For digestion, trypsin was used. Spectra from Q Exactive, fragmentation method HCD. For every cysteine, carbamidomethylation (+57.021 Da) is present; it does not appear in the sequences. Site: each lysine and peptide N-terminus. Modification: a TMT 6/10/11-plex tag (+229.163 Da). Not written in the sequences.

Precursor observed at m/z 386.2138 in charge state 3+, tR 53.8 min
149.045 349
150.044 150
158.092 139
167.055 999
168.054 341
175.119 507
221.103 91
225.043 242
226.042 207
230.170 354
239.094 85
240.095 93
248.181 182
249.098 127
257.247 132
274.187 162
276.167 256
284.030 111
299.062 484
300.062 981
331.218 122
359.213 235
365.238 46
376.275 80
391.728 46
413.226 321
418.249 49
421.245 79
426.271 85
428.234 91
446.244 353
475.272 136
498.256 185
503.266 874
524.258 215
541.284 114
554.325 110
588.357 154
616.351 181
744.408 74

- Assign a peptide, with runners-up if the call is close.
  ESGLQHTR
Probability correct: 0.99

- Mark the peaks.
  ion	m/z
y1-NH3	158.092
y1	175.119
cleaved tag	230.170
y2	276.167
a1	331.218
b1	359.213
y3	413.226
a2	418.249
b2-H2O	428.234
b2	446.244
a3	475.272
b3	503.266
y4-NH3	524.258
y4	541.284
a4	588.357
b4	616.351
b5	744.408

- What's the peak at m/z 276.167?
  The peak at m/z 276.167 belongs to y2, i.e. the last 2 residues (TR), charge 1+.